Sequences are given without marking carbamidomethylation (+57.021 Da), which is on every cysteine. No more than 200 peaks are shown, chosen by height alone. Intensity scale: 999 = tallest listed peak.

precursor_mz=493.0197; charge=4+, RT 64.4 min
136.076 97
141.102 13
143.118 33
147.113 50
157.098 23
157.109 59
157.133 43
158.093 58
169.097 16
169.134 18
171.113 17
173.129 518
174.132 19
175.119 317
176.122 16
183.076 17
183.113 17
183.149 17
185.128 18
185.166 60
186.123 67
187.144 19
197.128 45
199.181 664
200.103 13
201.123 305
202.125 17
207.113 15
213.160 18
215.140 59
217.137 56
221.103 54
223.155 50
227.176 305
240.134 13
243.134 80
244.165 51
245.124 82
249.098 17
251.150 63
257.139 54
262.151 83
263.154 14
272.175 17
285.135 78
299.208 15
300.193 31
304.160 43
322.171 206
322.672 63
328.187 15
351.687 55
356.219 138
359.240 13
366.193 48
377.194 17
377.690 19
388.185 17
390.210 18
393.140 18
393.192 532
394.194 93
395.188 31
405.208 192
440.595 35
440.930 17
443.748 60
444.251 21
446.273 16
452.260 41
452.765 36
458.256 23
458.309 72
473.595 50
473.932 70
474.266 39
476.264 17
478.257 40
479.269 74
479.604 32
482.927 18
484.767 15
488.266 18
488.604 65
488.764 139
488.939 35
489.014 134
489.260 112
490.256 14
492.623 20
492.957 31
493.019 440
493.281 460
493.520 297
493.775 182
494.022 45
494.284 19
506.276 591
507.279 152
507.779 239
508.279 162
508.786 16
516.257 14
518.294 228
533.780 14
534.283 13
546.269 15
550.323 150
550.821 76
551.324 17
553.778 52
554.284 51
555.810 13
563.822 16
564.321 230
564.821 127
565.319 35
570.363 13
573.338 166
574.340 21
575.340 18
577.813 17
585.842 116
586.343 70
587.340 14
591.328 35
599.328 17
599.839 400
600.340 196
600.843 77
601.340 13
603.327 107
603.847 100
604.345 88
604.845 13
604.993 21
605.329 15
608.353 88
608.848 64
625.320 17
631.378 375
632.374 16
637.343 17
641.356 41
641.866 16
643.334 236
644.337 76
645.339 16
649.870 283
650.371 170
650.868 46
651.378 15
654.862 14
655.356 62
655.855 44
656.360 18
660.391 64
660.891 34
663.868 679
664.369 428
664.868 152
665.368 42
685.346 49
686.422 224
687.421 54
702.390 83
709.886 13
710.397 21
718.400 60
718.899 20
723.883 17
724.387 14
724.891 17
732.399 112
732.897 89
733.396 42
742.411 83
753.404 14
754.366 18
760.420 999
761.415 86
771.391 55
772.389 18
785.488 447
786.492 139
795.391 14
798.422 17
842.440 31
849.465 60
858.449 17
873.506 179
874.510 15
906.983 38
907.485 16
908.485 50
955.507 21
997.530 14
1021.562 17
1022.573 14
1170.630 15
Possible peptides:
- RPYERIAQLAQHLMSR (prob. 0.99)
Modified residues: none | Theoretical neutral mass: 1968.0476 Da | Error: +1.1 ppm | Explained intensity: 41% | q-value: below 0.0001 | Protein's organism: Myxococcus xanthus | Precursor neutral mass: 1968.050 Da | Residues the ladder does not order: Y3-E4
Identified fragments:
imm. Y	136.08
y1-H2O	157.11
y1-NH3	158.09
y1	175.12
y1 isotope	176.12
y2-NH3	245.12
y2	262.15
y2 isotope	263.15
y5++	322.17
y5++ isotope	322.67
b5++	351.69
y6-H2O++	377.19
y6-NH3++	377.69
y3	393.19
y3 isotope	394.19
b7++	443.75
b7++ isotope	444.25
y8++	478.26
y4-H2O	488.27
b12+++	488.60
p-NH3++++	488.76
b12+++ isotope	488.94
p-NH3++++ isotope	489.01
p++++	493.02
y4	506.28
y4 isotope	507.28
b8++	507.78
b8++ isotope	508.28
y9-NH3++	533.78
y9-NH3++ isotope	534.28
b4	546.27
b9-NH3++	555.81
b9++	564.32
b9++ isotope	564.82
b9++ 2nd isotope	565.32
y10++	577.81
b10-NH3++	591.33
b10++	599.84
b10++ isotope	600.34
b10++ 2nd isotope	600.84
b10++ 3rd isotope	601.34
y15+++	604.99
y15+++ isotope	605.33
y5-H2O	625.32
y5	643.33
y5 isotope	644.34
y5 2nd isotope	645.34
b11-H2O++	654.86
b11-NH3++	655.36
b11-NH3++ isotope	655.86
b11-NH3++ 2nd isotope	656.36
b11++	663.87
b11++ isotope	664.37
b11++ 2nd isotope	664.87
b11++ 3rd isotope	665.37
b5-NH3	685.35
b12-NH3++	723.88
b12-NH3++ isotope	724.39
b12-NH3++ 2nd isotope	724.89
b12++	732.40
b12++ isotope	732.90
b12++ 2nd isotope	733.40
y6-NH3	754.37
y6	771.39
y6 isotope	772.39
b6-NH3	798.42
y7	842.44
y14++	858.45
y15++	906.98
y15++ isotope	907.49
y8	955.51
b8-NH3	997.53
Apparently also in the isolation window: LLELLTER, 2+, precursor 493.80. Ions: b2 227.18, y2 304.16, b3 356.22, y3 405.21, y4 518.29, y5 631.38, y6 760.42, y7 873.51

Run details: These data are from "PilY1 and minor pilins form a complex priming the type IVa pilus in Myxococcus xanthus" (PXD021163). This one is from Myxococcus xanthus DK 1622. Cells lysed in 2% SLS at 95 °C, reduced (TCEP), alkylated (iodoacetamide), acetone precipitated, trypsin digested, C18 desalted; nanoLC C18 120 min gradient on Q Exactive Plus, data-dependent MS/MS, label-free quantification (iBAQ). Sample conditions: strain: DK1622 derivative. Digestion: trypsin.